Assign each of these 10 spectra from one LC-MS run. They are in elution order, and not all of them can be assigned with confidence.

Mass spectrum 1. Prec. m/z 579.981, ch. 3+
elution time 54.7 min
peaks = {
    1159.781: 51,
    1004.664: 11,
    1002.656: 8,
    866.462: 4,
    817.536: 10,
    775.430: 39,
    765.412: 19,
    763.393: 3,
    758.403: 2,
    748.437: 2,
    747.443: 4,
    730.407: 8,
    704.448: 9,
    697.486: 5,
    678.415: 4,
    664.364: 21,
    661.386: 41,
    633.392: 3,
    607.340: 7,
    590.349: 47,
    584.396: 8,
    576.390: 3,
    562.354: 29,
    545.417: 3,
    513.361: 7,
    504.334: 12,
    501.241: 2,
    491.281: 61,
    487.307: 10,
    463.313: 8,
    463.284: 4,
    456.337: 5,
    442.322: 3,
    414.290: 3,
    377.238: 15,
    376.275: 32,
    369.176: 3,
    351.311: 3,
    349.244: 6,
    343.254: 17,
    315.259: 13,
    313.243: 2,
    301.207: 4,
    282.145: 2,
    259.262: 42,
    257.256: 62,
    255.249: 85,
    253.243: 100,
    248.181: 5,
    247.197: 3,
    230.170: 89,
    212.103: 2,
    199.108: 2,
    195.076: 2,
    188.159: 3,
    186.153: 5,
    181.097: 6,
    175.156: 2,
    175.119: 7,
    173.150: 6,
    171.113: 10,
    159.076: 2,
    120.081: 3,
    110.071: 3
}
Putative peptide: [+229.1629]-FNVANPTTGCQK[+229.1629]
Est. probability: 0.90
Identified fragments:
120.081	F immonium
230.170	cleaved tag
349.244	a1+
376.275	y1+
377.238	b1+
463.284	a2+
487.307	y2-NH3+
491.281	b2+
504.334	y2+
562.354	a3+
590.349	b3+
607.340	y3+
633.392	a4+
661.386	b4+
664.364	y4+
758.403	b5-NH3+
765.412	y5+
775.430	b5+
866.462	y6+

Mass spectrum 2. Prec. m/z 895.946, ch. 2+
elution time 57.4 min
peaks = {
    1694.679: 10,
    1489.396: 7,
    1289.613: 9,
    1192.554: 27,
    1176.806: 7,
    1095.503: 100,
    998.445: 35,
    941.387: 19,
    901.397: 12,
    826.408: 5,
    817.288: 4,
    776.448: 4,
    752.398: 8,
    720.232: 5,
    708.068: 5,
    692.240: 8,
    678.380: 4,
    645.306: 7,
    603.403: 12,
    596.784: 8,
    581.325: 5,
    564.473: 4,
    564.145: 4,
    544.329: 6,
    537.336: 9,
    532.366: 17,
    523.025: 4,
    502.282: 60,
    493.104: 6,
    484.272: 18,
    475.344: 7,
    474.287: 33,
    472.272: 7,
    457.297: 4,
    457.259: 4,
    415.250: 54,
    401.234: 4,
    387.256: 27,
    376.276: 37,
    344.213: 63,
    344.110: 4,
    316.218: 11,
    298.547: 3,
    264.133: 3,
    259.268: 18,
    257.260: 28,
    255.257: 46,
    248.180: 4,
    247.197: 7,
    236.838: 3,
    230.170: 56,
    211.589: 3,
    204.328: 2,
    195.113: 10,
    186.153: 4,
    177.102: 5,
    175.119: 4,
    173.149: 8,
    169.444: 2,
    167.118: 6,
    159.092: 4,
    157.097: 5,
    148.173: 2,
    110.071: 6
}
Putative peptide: [+229.1629]-NASPPPPC[+45.9877]C[+45.9877]AGVK[+229.1629]
Est. probability: 0.90
Identified fragments:
157.097	internal GV
167.118	internal PP-CO
195.113	internal PP
230.170	cleaved tag
316.218	a1+
344.110	internal PPC[+45.9877]
344.213	b1+
376.276	y1+
387.256	a2+
415.250	b2+
474.287	a3+
475.344	y2+
484.272	b3-H2O+
493.104	internal PPC[+45.9877]C[+45.9877]
502.282	b3+
532.366	y3+
564.145	internal PPC[+45.9877]C[+45.9877]A
581.325	b4-H2O+
596.784	y9++
603.403	y4+
645.306	y10++
678.380	b5-H2O+
752.398	y5+
901.397	y6+
998.445	y7+
1095.503	y8+
1192.554	y9+
1289.613	y10+

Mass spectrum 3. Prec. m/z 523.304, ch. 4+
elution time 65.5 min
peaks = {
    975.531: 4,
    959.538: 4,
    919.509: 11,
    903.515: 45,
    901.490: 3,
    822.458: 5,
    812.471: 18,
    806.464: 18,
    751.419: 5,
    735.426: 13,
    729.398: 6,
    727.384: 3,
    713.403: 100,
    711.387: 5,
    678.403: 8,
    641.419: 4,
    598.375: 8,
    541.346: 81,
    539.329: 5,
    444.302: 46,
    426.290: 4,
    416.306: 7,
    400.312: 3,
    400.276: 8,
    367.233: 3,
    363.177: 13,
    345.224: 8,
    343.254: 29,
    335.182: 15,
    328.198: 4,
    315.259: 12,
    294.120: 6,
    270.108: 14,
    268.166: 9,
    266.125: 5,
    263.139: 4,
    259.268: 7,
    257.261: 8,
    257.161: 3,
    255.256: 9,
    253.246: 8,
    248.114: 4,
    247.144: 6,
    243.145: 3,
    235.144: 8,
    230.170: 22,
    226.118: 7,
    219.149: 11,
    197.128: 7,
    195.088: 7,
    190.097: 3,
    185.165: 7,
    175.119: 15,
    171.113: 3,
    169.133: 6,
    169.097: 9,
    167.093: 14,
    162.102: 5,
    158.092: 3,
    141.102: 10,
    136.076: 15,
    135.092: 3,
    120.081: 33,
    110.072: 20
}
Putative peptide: no peptide assigned

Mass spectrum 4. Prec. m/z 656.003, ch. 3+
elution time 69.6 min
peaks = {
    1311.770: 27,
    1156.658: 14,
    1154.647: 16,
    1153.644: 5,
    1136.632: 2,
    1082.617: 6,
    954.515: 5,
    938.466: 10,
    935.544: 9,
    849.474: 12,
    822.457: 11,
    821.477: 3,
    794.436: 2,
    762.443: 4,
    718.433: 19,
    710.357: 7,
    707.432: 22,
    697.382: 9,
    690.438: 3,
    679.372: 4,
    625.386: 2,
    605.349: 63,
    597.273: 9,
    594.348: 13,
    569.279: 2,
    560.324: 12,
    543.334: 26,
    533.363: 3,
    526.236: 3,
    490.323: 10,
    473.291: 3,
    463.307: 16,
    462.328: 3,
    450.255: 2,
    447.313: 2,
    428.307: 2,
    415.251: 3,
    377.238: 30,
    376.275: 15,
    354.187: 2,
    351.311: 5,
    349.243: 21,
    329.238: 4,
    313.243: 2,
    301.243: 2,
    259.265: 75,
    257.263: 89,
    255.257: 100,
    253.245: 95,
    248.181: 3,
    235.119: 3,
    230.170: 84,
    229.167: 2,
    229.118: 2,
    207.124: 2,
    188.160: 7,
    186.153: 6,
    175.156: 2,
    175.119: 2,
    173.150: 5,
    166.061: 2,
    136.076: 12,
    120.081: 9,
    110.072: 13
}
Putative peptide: [+229.1629]-FC[+45.9877]ALIDYAPHSN[-17.0265]K[+229.1629]
Est. probability: 0.30
Identified fragments:
110.072	H immonium
120.081	F immonium
136.076	Y immonium
230.170	cleaved tag
349.243	a1+
376.275	y1+
377.238	b1+
473.291	y2+
526.236	b2+
560.324	y3+
569.279	a3+
597.273	b3+
679.372	y4-H2O+
697.382	y4+
710.357	b4+
794.436	y5+
938.466	b6+

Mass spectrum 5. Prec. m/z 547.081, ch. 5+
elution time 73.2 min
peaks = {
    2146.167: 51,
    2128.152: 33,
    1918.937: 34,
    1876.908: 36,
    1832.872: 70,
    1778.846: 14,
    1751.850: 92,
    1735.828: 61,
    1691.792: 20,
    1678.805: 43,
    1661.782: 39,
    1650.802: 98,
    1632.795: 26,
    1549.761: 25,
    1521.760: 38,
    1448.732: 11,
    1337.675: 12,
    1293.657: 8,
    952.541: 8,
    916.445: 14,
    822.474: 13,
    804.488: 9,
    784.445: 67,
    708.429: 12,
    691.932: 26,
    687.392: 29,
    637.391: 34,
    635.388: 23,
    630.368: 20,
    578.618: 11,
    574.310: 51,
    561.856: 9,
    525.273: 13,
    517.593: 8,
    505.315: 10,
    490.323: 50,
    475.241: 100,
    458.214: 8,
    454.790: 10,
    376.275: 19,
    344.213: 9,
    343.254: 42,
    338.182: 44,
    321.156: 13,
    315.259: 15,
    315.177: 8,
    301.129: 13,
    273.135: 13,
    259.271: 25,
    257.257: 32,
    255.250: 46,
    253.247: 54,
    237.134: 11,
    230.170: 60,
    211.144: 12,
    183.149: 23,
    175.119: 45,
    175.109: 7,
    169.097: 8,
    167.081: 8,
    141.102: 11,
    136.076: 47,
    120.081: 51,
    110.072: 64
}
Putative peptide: none found

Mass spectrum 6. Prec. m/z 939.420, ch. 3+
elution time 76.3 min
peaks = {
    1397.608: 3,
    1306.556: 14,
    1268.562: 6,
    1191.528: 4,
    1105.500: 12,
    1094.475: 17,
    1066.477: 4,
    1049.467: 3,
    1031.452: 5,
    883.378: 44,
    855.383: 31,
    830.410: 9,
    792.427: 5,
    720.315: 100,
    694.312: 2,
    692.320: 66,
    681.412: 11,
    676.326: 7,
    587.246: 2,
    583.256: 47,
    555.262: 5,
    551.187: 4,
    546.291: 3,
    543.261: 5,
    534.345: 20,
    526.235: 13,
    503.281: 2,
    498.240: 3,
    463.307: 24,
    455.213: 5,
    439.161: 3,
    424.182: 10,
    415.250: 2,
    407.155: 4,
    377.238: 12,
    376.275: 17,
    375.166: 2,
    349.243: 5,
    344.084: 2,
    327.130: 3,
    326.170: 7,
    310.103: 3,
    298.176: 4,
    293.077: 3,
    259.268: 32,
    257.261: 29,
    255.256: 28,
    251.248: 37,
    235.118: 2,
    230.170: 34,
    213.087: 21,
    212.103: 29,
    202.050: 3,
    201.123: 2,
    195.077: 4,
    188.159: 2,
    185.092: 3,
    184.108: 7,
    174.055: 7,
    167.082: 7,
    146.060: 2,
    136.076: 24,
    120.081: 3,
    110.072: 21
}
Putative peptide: [+229.1629]-FC[+45.9877]GHYPNPDIEYGW[+31.9898]C[+45.9877]FASK[+229.1629]
Est. probability: 0.40
Identified fragments:
110.072	H immonium
120.081	F immonium
136.076	Y immonium
184.108	internal PN-CO
185.092	internal PD-CO
212.103	internal PN
213.087	internal PD
230.170	cleaved tag
326.170	internal PDI
327.130	internal NPD
344.084	internal C[+45.9877]GH
349.243	a1+
375.166	internal YPN
376.275	y1+
377.238	b1+
424.182	internal PNPD
439.161	internal YGW[+31.9898]
455.213	internal PDIE
463.307	y2+
498.240	a2+
526.235	b2+
534.345	y3+
555.262	a3+
583.256	b3+
681.412	y4+
692.320	a4+
720.315	b4+
830.410	y5+
855.383	a5+
883.378	b5+
1031.452	y6-NH3+
1066.477	a7+
1094.475	b7+
1105.500	y7+
1191.528	b8+
1268.562	y8+
1306.556	b9+
1397.608	y9+

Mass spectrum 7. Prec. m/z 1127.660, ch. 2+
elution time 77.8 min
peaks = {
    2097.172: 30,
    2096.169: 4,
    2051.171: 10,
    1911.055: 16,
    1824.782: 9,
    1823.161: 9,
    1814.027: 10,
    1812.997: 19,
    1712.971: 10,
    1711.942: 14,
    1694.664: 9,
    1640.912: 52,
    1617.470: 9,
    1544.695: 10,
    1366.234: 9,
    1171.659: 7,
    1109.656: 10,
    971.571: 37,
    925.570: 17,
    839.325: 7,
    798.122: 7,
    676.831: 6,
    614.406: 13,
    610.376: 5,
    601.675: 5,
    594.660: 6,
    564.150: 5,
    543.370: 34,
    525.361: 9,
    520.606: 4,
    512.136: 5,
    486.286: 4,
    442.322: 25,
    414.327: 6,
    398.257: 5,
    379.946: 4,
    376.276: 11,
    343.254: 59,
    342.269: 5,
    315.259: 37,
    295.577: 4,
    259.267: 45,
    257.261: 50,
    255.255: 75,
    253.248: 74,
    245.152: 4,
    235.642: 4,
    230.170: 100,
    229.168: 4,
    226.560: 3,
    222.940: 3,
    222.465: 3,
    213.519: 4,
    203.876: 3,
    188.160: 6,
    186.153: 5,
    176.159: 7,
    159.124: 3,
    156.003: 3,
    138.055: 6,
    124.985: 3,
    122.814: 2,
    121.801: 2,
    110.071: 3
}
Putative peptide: (tmt)-IVTAPSSVVVLTPESFK(tmt) with a sodium ion in place of a proton (+21.982 Da) (unlocalised)
Est. probability: 0.40
Identified fragments:
230.170	cleaved tag
315.259	a1+
343.254	b1+
376.276	y1+
414.327	a2+
442.322	b2+
525.361	b3-H2O+
543.370	b3+
610.376	y3+
614.406	b4+
1171.659	y8+
1640.912	y13+
1711.942	y14+
1812.997	y15+

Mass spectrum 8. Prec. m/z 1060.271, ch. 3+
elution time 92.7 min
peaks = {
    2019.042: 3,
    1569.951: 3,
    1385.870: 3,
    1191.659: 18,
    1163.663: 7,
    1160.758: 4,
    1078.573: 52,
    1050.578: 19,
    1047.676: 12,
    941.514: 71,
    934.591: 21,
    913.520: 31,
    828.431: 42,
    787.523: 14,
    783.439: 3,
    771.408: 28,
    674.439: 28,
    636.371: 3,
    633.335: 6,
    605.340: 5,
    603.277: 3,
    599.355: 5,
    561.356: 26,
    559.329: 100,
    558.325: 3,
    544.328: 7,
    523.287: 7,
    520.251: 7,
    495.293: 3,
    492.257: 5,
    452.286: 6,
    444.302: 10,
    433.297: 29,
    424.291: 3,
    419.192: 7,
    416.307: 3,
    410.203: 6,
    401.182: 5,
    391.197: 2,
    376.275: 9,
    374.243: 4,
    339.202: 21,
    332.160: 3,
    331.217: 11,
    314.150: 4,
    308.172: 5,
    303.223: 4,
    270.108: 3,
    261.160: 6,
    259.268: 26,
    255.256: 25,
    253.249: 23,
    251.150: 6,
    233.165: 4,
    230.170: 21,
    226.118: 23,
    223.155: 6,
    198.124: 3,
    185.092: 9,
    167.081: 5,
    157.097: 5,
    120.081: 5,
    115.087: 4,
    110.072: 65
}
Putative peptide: (tmt)-TIDPN(deam)GLHLPSFSPSPQLIFIIQGK(tmt)
Est. probability: 0.95
Identified fragments:
110.072	H immonium
120.081	F immonium
157.097	internal PS-CO
167.081	internal PS-H2O
185.092	internal PS
198.124	internal PQ-CO
223.155	internal LH-CO
226.118	internal PQ
230.170	cleaved tag
233.165	internal IF-CO
251.150	internal LH
261.160	internal IF
270.108	internal PN(deam)G
303.223	a1+
308.172	internal GLH
314.150	internal PSF-H2O
331.217	b1+
332.160	internal PSF
339.202	internal PQL
374.243	internal LIF
376.275	y1+
410.203	internal PSPQ
416.307	a2+
419.192	internal PSFS
433.297	y2+
444.302	b2+
452.286	internal PQLI
520.251	internal PN(deam)GLH
523.287	internal PSPQL
544.328	y3-NH3+
559.329	b3+
561.356	y3+
599.355	internal PQLIF
603.277	internal PSFSPS
633.335	internal PN(deam)GLHL
636.371	internal PSPQLI
674.439	y4+
771.408	b5+
787.523	y5+
828.431	b6+
913.520	a7+
934.591	y6+
941.514	b7+
1047.676	y7+
1050.578	a8+
1078.573	b8+
1160.758	y8+
1163.663	a9+
1191.659	b9+
1385.870	y10+
1569.951	y12+
2019.042	b17+

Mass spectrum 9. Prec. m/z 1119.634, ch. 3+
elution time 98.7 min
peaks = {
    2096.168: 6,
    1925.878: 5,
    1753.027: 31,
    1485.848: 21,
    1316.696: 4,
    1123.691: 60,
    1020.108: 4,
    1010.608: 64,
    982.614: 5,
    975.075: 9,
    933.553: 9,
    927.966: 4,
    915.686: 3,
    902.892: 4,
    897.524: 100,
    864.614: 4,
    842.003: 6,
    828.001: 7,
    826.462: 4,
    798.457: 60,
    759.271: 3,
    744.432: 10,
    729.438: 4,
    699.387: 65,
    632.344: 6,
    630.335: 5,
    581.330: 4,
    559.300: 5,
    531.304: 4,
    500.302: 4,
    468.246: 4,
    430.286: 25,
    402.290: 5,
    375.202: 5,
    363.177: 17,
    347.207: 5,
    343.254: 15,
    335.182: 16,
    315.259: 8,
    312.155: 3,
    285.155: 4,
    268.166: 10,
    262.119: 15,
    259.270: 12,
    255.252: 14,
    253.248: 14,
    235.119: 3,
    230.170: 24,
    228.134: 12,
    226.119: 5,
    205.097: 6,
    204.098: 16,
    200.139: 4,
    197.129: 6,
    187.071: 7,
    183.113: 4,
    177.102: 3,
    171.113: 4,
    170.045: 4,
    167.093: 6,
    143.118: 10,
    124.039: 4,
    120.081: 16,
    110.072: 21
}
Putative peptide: (tmt)-LSPGDVVIIPAGHPVAITASSNLNLLGFGINA
Est. probability: 0.90
Identified fragments:
110.072	H immonium
120.081	F immonium
143.118	internal VA-CO
171.113	internal VA
177.102	internal GF-CO
187.071	y2-NH3+
197.129	internal PV
200.139	internal NL-CO
204.098	y2+
205.097	internal GF
226.119	internal PAG
228.134	internal NL
230.170	cleaved tag
235.119	internal HP
262.119	internal GFG
268.166	internal PVA
285.155	internal GIN
315.259	a1+
343.254	b1+
363.177	internal PAGH
375.202	internal LGFG
402.290	a2+
430.286	b2+
468.246	internal PGDVV
559.300	internal PAGHPV
581.330	internal PGDVVI
699.387	b5+
798.457	b6+
897.524	b7+
933.553	b17++
975.075	b18-H2O++
982.614	a8+
1010.608	b8+
1123.691	b9+
1753.027	b16+

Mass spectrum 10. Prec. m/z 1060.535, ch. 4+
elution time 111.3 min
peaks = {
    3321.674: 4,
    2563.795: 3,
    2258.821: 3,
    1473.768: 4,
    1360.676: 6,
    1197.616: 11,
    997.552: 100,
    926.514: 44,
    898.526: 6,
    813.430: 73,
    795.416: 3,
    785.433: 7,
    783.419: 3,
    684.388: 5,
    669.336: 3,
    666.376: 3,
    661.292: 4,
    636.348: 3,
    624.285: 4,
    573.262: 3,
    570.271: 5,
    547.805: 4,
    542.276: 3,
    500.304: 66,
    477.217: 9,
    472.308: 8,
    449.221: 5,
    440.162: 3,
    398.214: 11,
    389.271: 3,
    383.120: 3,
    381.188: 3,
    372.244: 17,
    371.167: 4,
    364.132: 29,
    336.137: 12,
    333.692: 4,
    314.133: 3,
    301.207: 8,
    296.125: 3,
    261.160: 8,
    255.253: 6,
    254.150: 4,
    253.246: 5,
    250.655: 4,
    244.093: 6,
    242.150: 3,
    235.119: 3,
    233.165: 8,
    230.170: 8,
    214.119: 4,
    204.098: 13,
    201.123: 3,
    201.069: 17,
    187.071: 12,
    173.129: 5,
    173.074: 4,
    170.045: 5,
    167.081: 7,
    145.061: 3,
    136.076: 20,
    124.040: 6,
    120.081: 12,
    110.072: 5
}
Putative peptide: [+229.1629]-AAQPSEIAPCYLFLASLQDSSYFTGQVLHPNGGMIVNA
Est. probability: 0.90
Identified fragments:
110.072	H immonium
120.081	F immonium
136.076	Y immonium
173.074	internal PC-CO
173.129	internal SL-CO
187.071	y2-NH3+
201.069	internal PC
201.123	internal SL
204.098	y2+
214.119	internal VN
230.170	cleaved tag
233.165	internal LF-CO
235.119	internal HP
242.150	internal LQ
244.093	internal QD
261.160	internal LF
296.125	internal PSE-H2O
301.207	b1+
314.133	internal PSE
364.132	internal PCY
372.244	b2+
472.308	a3+
477.217	internal PCYL
500.304	b3+
570.271	internal PNGGMI
624.285	internal PCYLF
666.376	b5-H2O+
684.388	b5+
785.433	a6+
795.416	b6-H2O+
813.430	b6+
898.526	a7+
926.514	b7+
997.552	b8+
1197.616	b10+
1360.676	b11+
1473.768	b12+

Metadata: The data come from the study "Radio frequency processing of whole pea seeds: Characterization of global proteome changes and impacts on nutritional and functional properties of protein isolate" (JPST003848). Species of origin: Lathyrus oleraceus subsp. oleraceus. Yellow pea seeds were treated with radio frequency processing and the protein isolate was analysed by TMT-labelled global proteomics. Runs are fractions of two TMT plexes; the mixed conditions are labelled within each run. Sample conditions: material: seed protein isolate. Proteolysis: trypsin. Data acquired on Q Exactive.